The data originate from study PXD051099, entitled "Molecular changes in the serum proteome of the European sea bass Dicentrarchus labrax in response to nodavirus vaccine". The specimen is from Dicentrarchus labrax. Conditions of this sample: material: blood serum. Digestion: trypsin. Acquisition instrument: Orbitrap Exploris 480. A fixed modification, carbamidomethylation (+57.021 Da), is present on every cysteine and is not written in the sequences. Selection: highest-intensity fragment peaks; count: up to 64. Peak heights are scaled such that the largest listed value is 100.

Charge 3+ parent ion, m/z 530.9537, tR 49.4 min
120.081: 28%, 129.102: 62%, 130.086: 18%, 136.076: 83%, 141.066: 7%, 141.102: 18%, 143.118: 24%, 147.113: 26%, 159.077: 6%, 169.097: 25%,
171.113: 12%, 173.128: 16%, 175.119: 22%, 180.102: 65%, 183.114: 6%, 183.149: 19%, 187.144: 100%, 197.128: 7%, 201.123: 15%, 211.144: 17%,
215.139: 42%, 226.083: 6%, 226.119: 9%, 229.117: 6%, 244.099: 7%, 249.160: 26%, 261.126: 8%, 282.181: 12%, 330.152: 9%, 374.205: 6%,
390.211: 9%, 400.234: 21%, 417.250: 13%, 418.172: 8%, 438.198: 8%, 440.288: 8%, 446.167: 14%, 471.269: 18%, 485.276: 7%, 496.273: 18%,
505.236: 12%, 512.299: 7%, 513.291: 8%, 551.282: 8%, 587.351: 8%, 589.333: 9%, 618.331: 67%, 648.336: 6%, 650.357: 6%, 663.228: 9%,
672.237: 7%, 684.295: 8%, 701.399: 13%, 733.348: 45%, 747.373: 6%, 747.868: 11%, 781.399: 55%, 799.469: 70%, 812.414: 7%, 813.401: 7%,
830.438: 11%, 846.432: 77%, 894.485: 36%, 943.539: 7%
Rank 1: YLDKQIENAVNGVK (90%)
PTMs: none
Monoisotopic mass: 1589.8413 Da
Bonds covered: 6 of 13
Species: Dicentrarchus labrax
Precursor neutral mass: 1589.839 Da
Residues the ladder does not order: Y1-Q5, A9-V10, N11-V13
Fragment assignments: 147.113 y1, 417.250 y4, 587.351 y6, 701.399 y7, 830.438 y8, 648.336 b5, 129.102 y1-H2O, 130.086 y1-NH3, 249.160 a2, 136.076 Imm-Y
Looks chimeric with: APLYFAGAPR (2+, m/z 531.79): 169.097 b2, 175.119 y1, 282.181 b3, 400.234 y4, 471.269 y5, 781.399 y7, 894.485 y8